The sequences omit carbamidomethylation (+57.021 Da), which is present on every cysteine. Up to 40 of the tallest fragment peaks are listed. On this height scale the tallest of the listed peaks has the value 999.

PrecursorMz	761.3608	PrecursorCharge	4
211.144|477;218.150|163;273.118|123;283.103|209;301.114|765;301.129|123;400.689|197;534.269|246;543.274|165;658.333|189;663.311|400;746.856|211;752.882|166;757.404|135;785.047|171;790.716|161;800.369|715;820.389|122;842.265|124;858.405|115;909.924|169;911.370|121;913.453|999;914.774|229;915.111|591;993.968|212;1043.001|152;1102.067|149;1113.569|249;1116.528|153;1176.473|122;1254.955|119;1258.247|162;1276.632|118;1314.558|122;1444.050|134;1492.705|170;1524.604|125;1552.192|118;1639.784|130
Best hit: N(deam)GQPIYHFVGTSTFSEYTVLHEGCVAK, probability 0.85; or NGQ(deam)PIYHFVGTSTFSEYTVLHEGCVAK, probability 0.05
Elemental formula: C137H200N34O43S; Calculated monoisotopic mass: 3041.4229 Da; Error: -2.9 ppm; Matched intensity: 74%; Neutral mass: 3041.414 Da; Order not fixed by the main ion series: N1-Q3, P4-H7, V9-T13, S15-E16, T18-V19, G23-V25, A26-K27
Ions assigned (top candidate): 211.144 is internal PI, 218.150 is y2, 273.118 is a3, 283.103 is b3-H2O, 301.114 is b3, 301.129 is internal YH, 400.689 is y7++, 534.269 is y5, 658.333 is internal PIYHF, 663.311 is y6, 746.856 is y13++, 757.404 is internal PIYHFV, 800.369 is y7, 820.389 is y14++, 913.453 is y8, 914.774 is y24+++, 915.111 is y24+++ isotope, 1043.001 is y19++, 1113.569 is y10, 1116.528 is y20++, 1276.632 is y11, 1492.705 is y13, 1639.784 is y14

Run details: Species: Glycine max. The study sought target peptides for detecting soy protein in foods such as a cookie matrix using parallel reaction monitoring. Soy ingredients were extracted and digested and analysed by data-dependent discovery LC-MS/MS to find candidate peptides. Sample details: material: seed (soy ingredient); extract: Tris-HCl urea DTT PVPP buffer, tryptic digest. Protease for the digest: trypsin. Measured on Q Exactive (HCD).